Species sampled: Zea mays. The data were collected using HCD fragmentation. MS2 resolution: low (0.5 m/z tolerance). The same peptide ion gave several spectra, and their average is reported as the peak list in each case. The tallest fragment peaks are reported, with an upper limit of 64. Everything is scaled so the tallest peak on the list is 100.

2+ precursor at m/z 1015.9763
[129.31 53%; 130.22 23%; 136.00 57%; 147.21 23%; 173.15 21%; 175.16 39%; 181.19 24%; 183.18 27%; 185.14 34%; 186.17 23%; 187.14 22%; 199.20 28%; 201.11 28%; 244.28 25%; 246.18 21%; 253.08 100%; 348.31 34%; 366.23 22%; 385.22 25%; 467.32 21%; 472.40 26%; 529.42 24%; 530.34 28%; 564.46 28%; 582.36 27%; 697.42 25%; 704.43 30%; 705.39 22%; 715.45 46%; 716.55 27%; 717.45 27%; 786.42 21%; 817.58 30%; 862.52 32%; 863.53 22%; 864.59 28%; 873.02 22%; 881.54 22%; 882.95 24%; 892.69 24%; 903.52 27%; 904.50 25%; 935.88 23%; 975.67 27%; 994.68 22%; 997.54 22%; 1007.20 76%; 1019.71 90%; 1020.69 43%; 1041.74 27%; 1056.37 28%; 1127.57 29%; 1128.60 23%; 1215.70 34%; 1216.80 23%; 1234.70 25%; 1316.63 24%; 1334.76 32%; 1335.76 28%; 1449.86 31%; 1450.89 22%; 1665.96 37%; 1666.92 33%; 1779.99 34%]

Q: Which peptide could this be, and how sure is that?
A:
1) HDLTDDTEELFWGSPIR (confidence 0.99)

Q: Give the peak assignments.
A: 253.08 is b2, 1007.20 is parent-H2O²⁺, 715.45 is y6, 175.16 is y1, 1665.96 is y14, 348.31 is b3-H2O, 1666.92 is y14 M+1, 862.52 is y7, 1334.76 is y11, 1449.86 is y12, 1056.37 is b9, 564.46 is b5-H2O, 1335.76 is y11 M+1, 716.55 is y6 M+1, 975.67 is y8, 582.36 is b5, 472.40 is y4, 697.42 is b6, 385.22 is y3, 1316.63 is b11, 529.42 is y5, 1450.89 is y12 M+1, 863.53 is y7 M+1, 366.23 is b3, 467.32 is b4

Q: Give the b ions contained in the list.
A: b2, b3, b4, b5, b6, b9 and b11.

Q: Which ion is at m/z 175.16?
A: The peak at m/z 175.16 is y1: the last residue (R), charge 1+.

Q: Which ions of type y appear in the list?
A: y1, y3, y4, y5, y6, y7, y8, y11, y12 and y14.